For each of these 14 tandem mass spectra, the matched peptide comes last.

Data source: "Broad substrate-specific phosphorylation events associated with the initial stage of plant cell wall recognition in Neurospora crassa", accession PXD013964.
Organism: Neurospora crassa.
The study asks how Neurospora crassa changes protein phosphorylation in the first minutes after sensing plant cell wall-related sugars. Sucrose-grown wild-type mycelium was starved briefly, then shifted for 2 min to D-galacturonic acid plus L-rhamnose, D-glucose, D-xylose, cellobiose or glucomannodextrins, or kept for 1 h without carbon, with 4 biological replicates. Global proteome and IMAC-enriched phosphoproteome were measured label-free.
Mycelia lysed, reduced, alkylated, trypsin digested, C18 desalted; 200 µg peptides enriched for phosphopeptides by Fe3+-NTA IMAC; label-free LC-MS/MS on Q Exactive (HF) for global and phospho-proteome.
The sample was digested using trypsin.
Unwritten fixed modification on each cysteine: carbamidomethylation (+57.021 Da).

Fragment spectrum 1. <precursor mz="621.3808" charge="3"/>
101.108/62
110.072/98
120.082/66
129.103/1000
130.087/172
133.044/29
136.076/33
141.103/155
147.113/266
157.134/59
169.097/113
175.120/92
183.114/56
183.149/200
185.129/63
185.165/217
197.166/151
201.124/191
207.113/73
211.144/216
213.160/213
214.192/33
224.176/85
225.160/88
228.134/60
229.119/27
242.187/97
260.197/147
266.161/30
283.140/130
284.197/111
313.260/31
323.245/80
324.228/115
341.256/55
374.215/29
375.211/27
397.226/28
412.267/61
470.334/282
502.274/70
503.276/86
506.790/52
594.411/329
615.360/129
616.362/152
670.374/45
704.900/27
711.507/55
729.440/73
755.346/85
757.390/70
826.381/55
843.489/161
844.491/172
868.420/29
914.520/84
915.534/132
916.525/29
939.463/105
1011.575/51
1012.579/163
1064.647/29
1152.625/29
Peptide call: KLVIALCSEHKIPLIK (99%)
Assignments:
* 129.103 = y_1-H2O
* 470.334 = y_4
* 147.113 = y_1
* 130.087 = y_1-NH3
* 260.197 = y_2
* 324.228 = b_3-NH3
* 284.197 = internal VIA
* 110.072 = Imm-H
* 242.187 = b_2
* 225.160 = b_2-NH3
* 224.176 = b_2-H2O
* 323.245 = b_3-H2O
* 101.108 = a_1
* 711.507 = y_6
* 341.256 = b_3
* 214.192 = a_2
* 313.260 = a_3
* 133.044 = Imm-C(cam)
* 1064.647 = y_9
* 704.900 = y_12^2

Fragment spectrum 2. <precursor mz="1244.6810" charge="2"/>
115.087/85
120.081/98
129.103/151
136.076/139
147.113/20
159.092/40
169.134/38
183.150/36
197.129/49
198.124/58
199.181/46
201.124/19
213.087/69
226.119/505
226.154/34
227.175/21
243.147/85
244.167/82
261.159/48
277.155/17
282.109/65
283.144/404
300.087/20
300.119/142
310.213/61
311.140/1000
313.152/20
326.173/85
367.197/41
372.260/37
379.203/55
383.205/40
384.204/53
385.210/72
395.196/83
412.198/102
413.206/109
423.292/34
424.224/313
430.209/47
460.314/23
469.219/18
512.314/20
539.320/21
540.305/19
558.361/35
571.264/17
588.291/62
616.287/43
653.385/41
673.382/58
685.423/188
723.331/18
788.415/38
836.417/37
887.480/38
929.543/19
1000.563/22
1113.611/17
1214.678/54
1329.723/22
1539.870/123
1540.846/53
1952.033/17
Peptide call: YFILPDSLPLDTLLVDDSVKPK (99%)
Assignments:
* 311.140 = b_2
* 283.144 = a_2
* 424.224 = b_3
* 129.103 = y_1-H2O
* 300.119 = internal PDS
* 136.076 = Imm-Y
* 1539.870 = y_14
* 120.081 = Imm-F
* 326.173 = internal LPD
* 244.167 = y_2
* 213.087 = internal PD
* 282.109 = internal PDS-H2O
* 673.382 = y_6
* 1214.678 = y_11
* 261.159 = internal FI
* 199.181 = internal IL-CO
* 653.385 = internal PLDTLL
* 788.415 = y_7
* 887.480 = y_8
* 836.417 = b_7
* 372.260 = y_3
* 558.361 = y_5
* 226.154 = y_2-H2O
* 1329.723 = y_12
* 1000.563 = y_9
* 227.175 = internal IL
* 147.113 = y_1
* 201.124 = internal SL
* 540.305 = internal PLDTL
* 1952.033 = y_18

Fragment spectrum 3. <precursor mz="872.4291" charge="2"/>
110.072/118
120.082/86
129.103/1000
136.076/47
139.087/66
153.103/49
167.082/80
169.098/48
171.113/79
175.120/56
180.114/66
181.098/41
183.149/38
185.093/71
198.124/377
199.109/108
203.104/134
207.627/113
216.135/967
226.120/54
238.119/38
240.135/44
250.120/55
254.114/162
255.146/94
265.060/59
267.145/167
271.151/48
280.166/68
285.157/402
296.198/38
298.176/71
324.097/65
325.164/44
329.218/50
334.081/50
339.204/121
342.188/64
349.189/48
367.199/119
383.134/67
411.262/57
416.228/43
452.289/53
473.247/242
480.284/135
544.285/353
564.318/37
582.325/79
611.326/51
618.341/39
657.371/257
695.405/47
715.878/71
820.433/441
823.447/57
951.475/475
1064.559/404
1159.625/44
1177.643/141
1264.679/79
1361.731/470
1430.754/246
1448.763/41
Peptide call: SKS[Phospho]PSLLMYLAGGRPS (98%)
Assignments:
* 216.135 = b_2
* 951.475 = y_9
* 1361.731 = y_13
* 820.433 = y_8
* 1064.559 = y_10
* 285.157 = b_3-H3PO4
* 198.124 = b_2-H2O
* 544.285 = y_6
* 657.371 = y_7
* 1430.754 = y_14-H3PO4
* 473.247 = y_5
* 1177.643 = y_11
* 203.104 = y_2
* 199.109 = b_2-NH3
* 582.325 = b_6-H3PO4
* 1264.679 = y_12
* 185.093 = y_2-H2O
* 298.176 = internal PSL
* 715.878 = y_14-H3PO4^2
* 280.166 = internal PSL-H2O
* 383.134 = b_3
* 342.188 = internal AGGR
* 265.060 = internal S[Phospho]P
* 823.447 = precursor-H3PO4^2
* 411.262 = internal PSLL
* 271.151 = internal GGR
* 136.076 = Imm-Y
* 695.405 = b_7-H3PO4
* 1159.625 = y_11-H2O
* 416.228 = y_4

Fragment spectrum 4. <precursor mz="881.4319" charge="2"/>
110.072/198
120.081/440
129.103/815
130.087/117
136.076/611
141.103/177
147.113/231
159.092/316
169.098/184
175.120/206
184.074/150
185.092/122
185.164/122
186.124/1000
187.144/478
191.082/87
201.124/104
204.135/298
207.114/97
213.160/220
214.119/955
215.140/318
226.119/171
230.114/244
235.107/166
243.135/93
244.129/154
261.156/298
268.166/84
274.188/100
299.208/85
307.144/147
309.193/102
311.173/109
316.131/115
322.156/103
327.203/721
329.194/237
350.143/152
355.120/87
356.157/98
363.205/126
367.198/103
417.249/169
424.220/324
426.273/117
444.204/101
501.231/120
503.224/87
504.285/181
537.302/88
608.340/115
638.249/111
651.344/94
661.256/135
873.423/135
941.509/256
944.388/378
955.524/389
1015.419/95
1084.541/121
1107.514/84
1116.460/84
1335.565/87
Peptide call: KAYWEVDFDAIGYGK (99%)
Assignments:
* 186.124 = y_2-H2O
* 129.103 = y_1-H2O
* 136.076 = Imm-Y
* 120.081 = Imm-F
* 424.220 = y_4
* 159.092 = Imm-W
* 204.135 = y_2
* 147.113 = y_1
* 363.205 = b_3
* 1084.541 = y_10
* 130.087 = y_1-NH3
* 608.340 = y_6
* 367.198 = y_3
* 537.302 = y_5

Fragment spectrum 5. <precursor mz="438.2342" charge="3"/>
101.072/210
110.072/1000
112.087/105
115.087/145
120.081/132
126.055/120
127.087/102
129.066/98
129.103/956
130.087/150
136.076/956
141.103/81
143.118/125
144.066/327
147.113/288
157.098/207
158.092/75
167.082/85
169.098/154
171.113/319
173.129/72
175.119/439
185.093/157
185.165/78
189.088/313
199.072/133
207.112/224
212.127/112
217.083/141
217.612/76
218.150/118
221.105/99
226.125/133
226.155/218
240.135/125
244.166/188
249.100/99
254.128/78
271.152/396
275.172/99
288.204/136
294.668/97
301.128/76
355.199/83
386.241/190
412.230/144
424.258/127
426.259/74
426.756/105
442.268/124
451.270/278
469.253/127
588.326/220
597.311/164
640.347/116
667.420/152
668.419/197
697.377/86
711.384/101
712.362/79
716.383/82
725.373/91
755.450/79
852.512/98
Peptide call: RNPTQQHYLR (99%)
Assignments:
* 110.072 = Imm-H
* 136.076 = Imm-Y
* 175.119 = y_1
* 271.152 = b_2
* 451.270 = y_3
* 588.326 = y_4
* 101.072 = Imm-Q
* 597.311 = b_5
* 288.204 = y_2
* 226.125 = b_4-H2O^2
* 469.253 = b_4
* 112.087 = Imm-R-NH3
* 294.668 = y_4^2
* 725.373 = b_6
* 697.377 = a_6
* 716.383 = y_5
* 254.128 = b_2-NH3
* 158.092 = y_1-NH3

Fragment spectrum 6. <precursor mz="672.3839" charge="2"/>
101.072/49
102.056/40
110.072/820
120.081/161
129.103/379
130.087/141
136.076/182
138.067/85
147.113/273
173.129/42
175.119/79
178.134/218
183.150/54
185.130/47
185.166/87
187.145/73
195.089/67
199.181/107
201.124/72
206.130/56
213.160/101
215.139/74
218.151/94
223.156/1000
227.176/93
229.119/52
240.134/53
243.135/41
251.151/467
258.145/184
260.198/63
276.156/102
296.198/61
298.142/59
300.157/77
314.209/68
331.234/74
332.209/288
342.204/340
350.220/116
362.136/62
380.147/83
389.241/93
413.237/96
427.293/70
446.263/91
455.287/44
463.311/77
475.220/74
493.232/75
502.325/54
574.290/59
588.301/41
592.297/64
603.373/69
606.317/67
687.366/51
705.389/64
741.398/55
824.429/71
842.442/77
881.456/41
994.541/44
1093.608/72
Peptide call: HIVIYDTLIEK (99%)
Assignments:
* 223.156 = a_2
* 110.072 = Imm-H
* 251.151 = b_2
* 129.103 = y_1-H2O
* 332.209 = b_3-H2O
* 147.113 = y_1
* 258.145 = y_2-H2O
* 136.076 = Imm-Y
* 130.087 = y_1-NH3
* 350.220 = b_3
* 199.181 = internal LI-CO
* 276.156 = y_2
* 213.160 = internal IV
* 389.241 = y_3
* 227.176 = internal LI
* 185.166 = internal IV-CO
* 380.147 = internal YDT
* 842.442 = b_7
* 493.232 = internal IYDT
* 215.139 = internal TL
* 187.145 = internal TL-CO
* 1093.608 = y_9
* 824.429 = b_7-H2O
* 603.373 = y_5
* 362.136 = internal YDT-H2O
* 741.398 = b_6
* 502.325 = y_4
* 994.541 = y_8
* 881.456 = y_7
* 243.135 = internal IE
* 102.056 = Imm-E

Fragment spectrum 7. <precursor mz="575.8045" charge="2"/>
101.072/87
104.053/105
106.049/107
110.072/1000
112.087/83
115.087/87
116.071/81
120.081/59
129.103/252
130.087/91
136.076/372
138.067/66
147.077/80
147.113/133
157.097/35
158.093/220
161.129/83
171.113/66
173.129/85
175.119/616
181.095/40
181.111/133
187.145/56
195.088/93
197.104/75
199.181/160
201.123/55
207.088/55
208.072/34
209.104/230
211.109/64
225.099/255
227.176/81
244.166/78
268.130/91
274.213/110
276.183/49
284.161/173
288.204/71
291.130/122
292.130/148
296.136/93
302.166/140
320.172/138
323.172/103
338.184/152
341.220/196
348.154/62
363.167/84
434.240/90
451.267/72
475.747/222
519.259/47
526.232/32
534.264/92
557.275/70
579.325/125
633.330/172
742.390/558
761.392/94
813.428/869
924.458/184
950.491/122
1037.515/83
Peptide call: LSHAYQYLR (99%)
Assignments:
* 110.072 = Imm-H
* 813.428 = y_6
* 175.119 = y_1
* 742.390 = y_5
* 136.076 = Imm-Y
* 225.099 = internal SH
* 209.104 = internal HA
* 475.747 = y_7^2
* 158.093 = y_1-NH3
* 338.184 = b_3
* 292.130 = internal YQ
* 320.172 = b_3-H2O
* 579.325 = y_4
* 950.491 = y_7
* 296.136 = internal SHA
* 434.240 = y_3-NH3
* 101.072 = Imm-Q
* 173.129 = a_2
* 363.167 = internal AYQ
* 1037.515 = y_8
* 112.087 = Imm-R-NH3
* 197.104 = internal SH-CO
* 451.267 = y_3
* 288.204 = y_2
* 207.088 = internal SH-H2O
* 201.123 = b_2
* 519.259 = y_8^2
* 526.232 = internal AYQY

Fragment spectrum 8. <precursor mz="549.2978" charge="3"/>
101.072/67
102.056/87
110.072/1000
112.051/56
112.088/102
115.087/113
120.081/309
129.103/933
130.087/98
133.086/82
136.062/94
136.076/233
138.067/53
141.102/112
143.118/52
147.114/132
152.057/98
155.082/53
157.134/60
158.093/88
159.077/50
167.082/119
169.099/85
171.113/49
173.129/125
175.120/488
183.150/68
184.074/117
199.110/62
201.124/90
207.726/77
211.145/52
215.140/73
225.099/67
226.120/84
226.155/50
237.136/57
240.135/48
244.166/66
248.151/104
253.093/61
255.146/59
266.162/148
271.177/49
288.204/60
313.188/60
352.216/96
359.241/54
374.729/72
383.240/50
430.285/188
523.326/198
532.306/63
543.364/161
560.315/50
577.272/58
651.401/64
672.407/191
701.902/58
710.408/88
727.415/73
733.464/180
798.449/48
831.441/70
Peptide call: KSRPLS[Phospho]PQEIAALR (95%); KS[Phospho]RPLSPQEIAALR (5%)
The doubt is over which residue is modified.
Assignments for the leading candidate:
* 175.120 = y_1
* 672.407 = y_6
* 543.364 = y_5
* 112.088 = Imm-R-NH3
* 158.093 = y_1-NH3
* 710.408 = y_13-H3PO4^2
* 102.056 = Imm-E
* 374.729 = b_7-H3PO4^2
* 101.072 = Imm-Q
* 651.401 = b_6-H3PO4
* 199.110 = b_2-NH3
* 288.204 = y_2
* 359.241 = y_3
* 271.177 = y_2-NH3

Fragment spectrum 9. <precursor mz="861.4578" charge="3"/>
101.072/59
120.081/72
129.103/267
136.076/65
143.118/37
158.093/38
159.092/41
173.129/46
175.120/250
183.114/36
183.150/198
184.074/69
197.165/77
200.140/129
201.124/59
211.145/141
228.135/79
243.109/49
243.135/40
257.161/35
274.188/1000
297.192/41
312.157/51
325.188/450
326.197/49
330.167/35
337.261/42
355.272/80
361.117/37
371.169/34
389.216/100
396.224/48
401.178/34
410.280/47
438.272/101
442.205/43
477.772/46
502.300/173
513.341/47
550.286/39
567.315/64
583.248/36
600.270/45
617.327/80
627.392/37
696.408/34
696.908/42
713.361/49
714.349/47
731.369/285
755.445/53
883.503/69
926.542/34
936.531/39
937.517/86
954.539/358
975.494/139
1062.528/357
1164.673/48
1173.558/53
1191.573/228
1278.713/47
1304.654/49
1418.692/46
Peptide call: KILSANQQAPLNIESLMNDIDVR (99%)
Assignments:
* 274.188 = y_2
* 325.188 = internal PLN
* 954.539 = b_9
* 1062.528 = y_9
* 731.369 = y_6
* 175.120 = y_1
* 1191.573 = y_10
* 183.150 = internal PL-CO
* 502.300 = y_4
* 211.145 = internal PL
* 975.494 = y_8
* 200.140 = internal LN-CO
* 438.272 = internal PLNI
* 389.216 = y_3
* 937.517 = b_9-NH3
* 355.272 = b_3
* 617.327 = y_5
* 228.135 = internal LN
* 883.503 = b_8
* 567.315 = internal PLNIE
* 201.124 = internal LS
* 101.072 = Imm-Q
* 1173.558 = y_10-H2O
* 755.445 = b_7
* 312.157 = internal IES-H2O
* 1304.654 = y_11
* 243.109 = internal NQ
* 713.361 = y_6-H2O
* 1164.673 = b_11
* 396.224 = internal APLN
* 714.349 = y_6-NH3
* 513.341 = b_5
* 1278.713 = b_12
* 173.129 = internal LS-CO
* 1418.692 = y_12
* 477.772 = b_9^2
* 442.205 = internal ANQQ
* 337.261 = b_3-H2O
* 696.908 = b_13^2 iso1
* 243.135 = internal IE
* 936.531 = b_9-H2O
* 158.093 = y_1-NH3
* 361.117 = internal MND
* 627.392 = b_6
* 183.114 = internal LS-H2O
* 257.161 = y_2-NH3
* 330.167 = internal IES
* 371.169 = internal NQQ
* 696.408 = b_13^2
* 401.178 = internal SANQ
* 926.542 = a_9

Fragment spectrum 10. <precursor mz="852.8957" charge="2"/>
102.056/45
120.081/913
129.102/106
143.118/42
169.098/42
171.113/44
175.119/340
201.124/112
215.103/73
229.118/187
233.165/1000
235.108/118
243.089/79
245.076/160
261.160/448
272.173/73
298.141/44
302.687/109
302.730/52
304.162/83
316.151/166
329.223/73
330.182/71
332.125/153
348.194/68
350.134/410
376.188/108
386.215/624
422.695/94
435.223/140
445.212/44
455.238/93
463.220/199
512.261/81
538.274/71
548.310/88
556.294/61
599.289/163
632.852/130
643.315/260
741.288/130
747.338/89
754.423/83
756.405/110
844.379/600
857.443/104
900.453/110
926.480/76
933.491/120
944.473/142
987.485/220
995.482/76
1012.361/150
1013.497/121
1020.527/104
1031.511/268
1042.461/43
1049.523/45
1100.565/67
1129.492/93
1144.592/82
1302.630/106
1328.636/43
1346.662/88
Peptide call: IFSDLSSTISTS[Phospho]PNR (98%)
Assignments:
* 233.165 = a_2
* 120.081 = Imm-F
* 386.215 = y_3
* 844.379 = precursor-NH3^2
* 261.160 = b_2
* 350.134 = internal FSD
* 175.119 = y_1
* 1031.511 = y_10-H3PO4
* 643.315 = y_6-H3PO4
* 463.220 = b_4
* 229.118 = internal DL
* 316.151 = internal SDL
* 332.125 = internal FSD-H2O
* 944.473 = y_9-H3PO4
* 435.223 = a_4
* 741.288 = y_6
* 235.108 = internal FS
* 201.124 = internal LS
* 756.405 = y_7-H3PO4
* 857.443 = y_8-H3PO4
* 1129.492 = y_10
* 455.238 = y_4-H3PO4
* 1346.662 = y_13-H3PO4
* 1144.592 = y_11-H3PO4
* 330.182 = b_3-H2O
* 348.194 = b_3
* 445.212 = b_4-H2O
* 298.141 = internal SDL-H2O
* 1042.461 = y_9

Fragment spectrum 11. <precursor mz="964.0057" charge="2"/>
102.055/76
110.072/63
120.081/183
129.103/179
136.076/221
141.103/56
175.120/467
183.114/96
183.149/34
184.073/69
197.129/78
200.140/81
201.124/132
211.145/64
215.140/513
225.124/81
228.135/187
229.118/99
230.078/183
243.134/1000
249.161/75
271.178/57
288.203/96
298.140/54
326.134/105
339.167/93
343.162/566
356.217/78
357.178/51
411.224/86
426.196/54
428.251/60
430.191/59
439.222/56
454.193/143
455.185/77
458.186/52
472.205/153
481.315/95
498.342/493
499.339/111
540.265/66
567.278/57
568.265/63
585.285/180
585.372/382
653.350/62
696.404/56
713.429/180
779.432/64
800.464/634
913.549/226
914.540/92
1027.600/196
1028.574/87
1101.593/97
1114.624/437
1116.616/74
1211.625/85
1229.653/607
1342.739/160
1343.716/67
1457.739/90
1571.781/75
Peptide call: IELNDIDSNLSQSPLIR (99%)
Assignments:
* 243.134 = b_2
* 800.464 = y_7
* 1229.653 = y_11
* 343.162 = internal LND
* 215.140 = a_2
* 498.342 = y_4
* 175.120 = y_1
* 1114.624 = y_10
* 585.372 = y_5
* 913.549 = y_8
* 1027.600 = y_9
* 228.135 = internal LN
* 230.078 = internal ND
* 585.285 = b_5
* 713.429 = y_6
* 1342.739 = y_12
* 472.205 = internal ELND
* 201.124 = internal LS
* 229.118 = internal DI
* 288.203 = y_2
* 183.114 = internal LS-H2O
* 481.315 = y_4-NH3
* 339.167 = internal ELN-H2O
* 1457.739 = y_13
* 1211.625 = y_11-H2O
* 200.140 = internal LN-CO
* 225.124 = b_2-H2O
* 356.217 = b_3
* 102.055 = Imm-E
* 1571.781 = y_14
* 211.145 = internal PL
* 568.265 = b_5-NH3
* 430.191 = internal IDSN
* 271.178 = y_2-NH3
* 567.278 = b_5-H2O
* 696.404 = y_6-NH3
* 458.186 = internal NDID
* 357.178 = internal ELN
* 183.149 = internal PL-CO

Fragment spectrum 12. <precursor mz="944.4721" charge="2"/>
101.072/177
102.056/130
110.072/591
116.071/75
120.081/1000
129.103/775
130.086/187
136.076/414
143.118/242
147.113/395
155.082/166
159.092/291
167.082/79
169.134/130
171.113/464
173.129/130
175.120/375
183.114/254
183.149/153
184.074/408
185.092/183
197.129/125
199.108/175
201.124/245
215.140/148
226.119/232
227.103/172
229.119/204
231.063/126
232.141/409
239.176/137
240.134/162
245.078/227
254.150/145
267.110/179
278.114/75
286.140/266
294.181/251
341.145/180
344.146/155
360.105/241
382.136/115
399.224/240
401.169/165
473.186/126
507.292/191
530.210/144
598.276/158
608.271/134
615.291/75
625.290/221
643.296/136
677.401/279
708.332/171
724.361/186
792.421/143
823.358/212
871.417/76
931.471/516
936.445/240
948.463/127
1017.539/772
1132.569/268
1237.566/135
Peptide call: IGLDDEIDPQDGLNVFK (99%)
Assignments:
* 120.081 = Imm-F
* 129.103 = y_1-H2O
* 1017.539 = y_9
* 171.113 = b_2
* 147.113 = y_1
* 677.401 = y_6
* 1132.569 = y_10
* 286.140 = internal GLD
* 294.181 = y_2
* 143.118 = a_2
* 360.105 = internal DDE
* 399.224 = b_4
* 625.290 = b_6-H2O
* 507.292 = y_4
* 130.086 = y_1-NH3
* 341.145 = internal DPQ
* 101.072 = Imm-Q
* 401.169 = internal GLDD
* 344.146 = internal LDD
* 792.421 = y_7
* 643.296 = b_6
* 102.056 = Imm-E
* 473.186 = internal LDDE
* 871.417 = b_8

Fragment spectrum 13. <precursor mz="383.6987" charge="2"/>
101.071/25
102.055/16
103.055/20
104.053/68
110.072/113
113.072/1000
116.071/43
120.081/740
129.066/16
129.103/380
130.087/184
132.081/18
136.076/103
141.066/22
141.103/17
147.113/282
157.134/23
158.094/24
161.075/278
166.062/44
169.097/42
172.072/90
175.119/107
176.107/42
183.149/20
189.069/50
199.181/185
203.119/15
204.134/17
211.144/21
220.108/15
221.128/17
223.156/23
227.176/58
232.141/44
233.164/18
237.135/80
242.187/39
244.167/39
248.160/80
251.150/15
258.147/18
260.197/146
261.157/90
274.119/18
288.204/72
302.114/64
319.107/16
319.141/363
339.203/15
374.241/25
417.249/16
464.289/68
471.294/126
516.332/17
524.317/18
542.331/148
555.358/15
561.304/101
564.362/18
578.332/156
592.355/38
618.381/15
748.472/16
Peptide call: GMNGFIK (95%)
Assignments:
* 120.081 = Imm-F
* 129.103 = y_1-H2O
* 319.141 = internal NGF
* 147.113 = y_1
* 161.075 = a_2
* 130.087 = y_1-NH3
* 578.332 = y_5
* 260.197 = y_2
* 561.304 = y_5-NH3
* 464.289 = y_4
* 104.053 = Imm-M
* 189.069 = b_2
* 242.187 = y_2-H2O

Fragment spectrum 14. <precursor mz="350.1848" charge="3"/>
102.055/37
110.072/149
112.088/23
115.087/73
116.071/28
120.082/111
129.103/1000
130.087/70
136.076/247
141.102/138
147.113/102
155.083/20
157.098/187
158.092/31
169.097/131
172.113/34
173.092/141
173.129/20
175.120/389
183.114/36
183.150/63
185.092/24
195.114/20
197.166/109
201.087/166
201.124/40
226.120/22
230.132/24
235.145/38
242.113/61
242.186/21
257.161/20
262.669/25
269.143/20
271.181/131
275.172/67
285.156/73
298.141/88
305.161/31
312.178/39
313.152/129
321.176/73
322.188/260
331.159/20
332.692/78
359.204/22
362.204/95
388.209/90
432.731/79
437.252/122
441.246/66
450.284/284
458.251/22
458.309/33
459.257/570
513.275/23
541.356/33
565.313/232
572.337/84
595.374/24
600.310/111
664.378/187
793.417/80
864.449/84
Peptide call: SPAEVDKFR (99%)
Assignments:
* 175.120 = y_1
* 450.284 = y_3
* 322.188 = y_2
* 565.313 = y_4
* 157.098 = a_2
* 664.378 = y_5
* 120.082 = Imm-F
* 388.209 = y_6-H2O^2
* 298.141 = internal PAE
* 864.449 = y_7
* 793.417 = y_6
* 432.731 = y_7^2
* 332.692 = y_5^2
* 321.176 = y_8^3
* 102.055 = Imm-E
* 158.092 = y_1-NH3
* 305.161 = y_2-NH3
* 185.092 = b_2
* 112.088 = Imm-R-NH3